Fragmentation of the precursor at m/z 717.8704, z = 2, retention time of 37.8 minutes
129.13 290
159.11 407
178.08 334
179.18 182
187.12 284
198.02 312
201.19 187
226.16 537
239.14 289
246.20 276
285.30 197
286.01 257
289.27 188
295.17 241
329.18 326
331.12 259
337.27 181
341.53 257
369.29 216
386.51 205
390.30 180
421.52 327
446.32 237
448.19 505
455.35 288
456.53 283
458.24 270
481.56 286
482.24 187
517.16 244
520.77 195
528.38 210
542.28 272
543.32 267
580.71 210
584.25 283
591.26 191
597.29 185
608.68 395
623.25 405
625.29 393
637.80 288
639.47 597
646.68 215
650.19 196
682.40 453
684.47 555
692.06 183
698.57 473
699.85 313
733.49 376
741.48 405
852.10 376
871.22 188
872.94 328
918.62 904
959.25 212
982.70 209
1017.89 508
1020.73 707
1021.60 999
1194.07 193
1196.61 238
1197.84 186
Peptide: SASTAVGYTSVHVR
Conf.: high, 90%
Alternatives: -
PTMs: none
Elemental formula: C61H99N19O21
Error: -0.0 ppm
Source protein: 2-oxoglutarate dehydrogenase E1 component (DR_0287, Q9RXM3)
Ion assignments:
129.13 290 unassigned
159.11 407 b2+
178.08 334 unassigned
179.18 182 unassigned
187.12 284 unassigned
198.02 312 unassigned
201.19 187 unassigned
226.16 537 unassigned
239.14 289 unassigned
246.20 276 b3+
285.30 197 unassigned
286.01 257 unassigned
289.27 188 unassigned
295.17 241 unassigned
329.18 326 b4-H2O+
331.12 259 unassigned
337.27 181 unassigned
341.53 257 unassigned
369.29 216 unassigned
386.51 205 unassigned
390.30 180 a5+
421.52 327 unassigned
446.32 237 unassigned
448.19 505 unassigned
455.35 288 unassigned
456.53 283 unassigned
458.24 270 unassigned
481.56 286 unassigned
482.24 187 unassigned
517.16 244 b6+
520.77 195 unassigned
528.38 210 unassigned
542.28 272 unassigned
543.32 267 unassigned
580.71 210 unassigned
584.25 283 unassigned
591.26 191 unassigned
597.29 185 y5+
608.68 395 unassigned
623.25 405 unassigned
625.29 393 unassigned
637.80 288 unassigned
639.47 597 unassigned
646.68 215 unassigned
650.19 196 unassigned
682.40 453 unassigned
684.47 555 unassigned
692.06 183 unassigned
698.57 473 y6+
699.85 313 unassigned
733.49 376 unassigned
741.48 405 unassigned
852.10 376 unassigned
871.22 188 unassigned
872.94 328 unassigned
918.62 904 y8+
959.25 212 unassigned
982.70 209 unassigned
1017.89 508 y9+
1020.73 707 unassigned
1021.60 999 unassigned
1194.07 193 unassigned
1196.61 238 unassigned
1197.84 186 unassigned

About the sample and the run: The peptides result from digestion with trypsin. Precursors were fragmented using HCD. Expect fragment mass errors of up to 0.5 m/z.